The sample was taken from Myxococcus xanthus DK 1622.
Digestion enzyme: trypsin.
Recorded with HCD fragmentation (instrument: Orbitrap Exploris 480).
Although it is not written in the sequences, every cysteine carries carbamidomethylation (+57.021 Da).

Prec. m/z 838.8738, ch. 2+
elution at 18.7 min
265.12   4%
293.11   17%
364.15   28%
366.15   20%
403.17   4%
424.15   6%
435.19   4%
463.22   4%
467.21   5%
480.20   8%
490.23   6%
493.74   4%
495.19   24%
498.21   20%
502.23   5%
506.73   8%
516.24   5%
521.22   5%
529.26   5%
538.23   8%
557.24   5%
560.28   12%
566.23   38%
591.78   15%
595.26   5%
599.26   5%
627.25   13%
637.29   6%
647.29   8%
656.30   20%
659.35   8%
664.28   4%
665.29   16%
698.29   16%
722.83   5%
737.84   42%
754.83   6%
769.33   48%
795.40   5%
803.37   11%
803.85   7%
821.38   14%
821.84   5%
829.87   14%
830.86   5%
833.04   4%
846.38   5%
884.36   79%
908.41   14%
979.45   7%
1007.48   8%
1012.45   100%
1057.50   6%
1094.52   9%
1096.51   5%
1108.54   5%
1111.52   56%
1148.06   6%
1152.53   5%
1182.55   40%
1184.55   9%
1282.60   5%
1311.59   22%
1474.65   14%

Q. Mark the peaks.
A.
y3 +YCR	498.21
y4 +E	627.25
y5 +A	698.29
y6 +A	769.33
y7 +D	884.36
y8 +K	1012.45
y8 2+	506.73
y9 +V	1111.52
y10 +A	1182.55
y10 2+	591.78
y11 +E	1311.59
y11 2+	656.30
y12 +Y	1474.65
y12 2+	737.84
y13 2+ +M	803.37
b3 +AMY	366.15
b4 +E	495.19
b5 +A	566.23
b6 +V	665.29
b8 +KD	908.41
b9 +A	979.45
b9 2+	490.23
y3-H2O	480.20
b6-H2O	647.29
a5	538.23
p-H2O 2+	829.87
YE-CO internal	265.12
YE internal	293.11
YEA internal	364.15
MYE internal	424.15
AAEY internal	435.19
YEAV internal	463.22

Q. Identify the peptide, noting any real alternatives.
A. AMYEAVKDAAEYCR, 0.99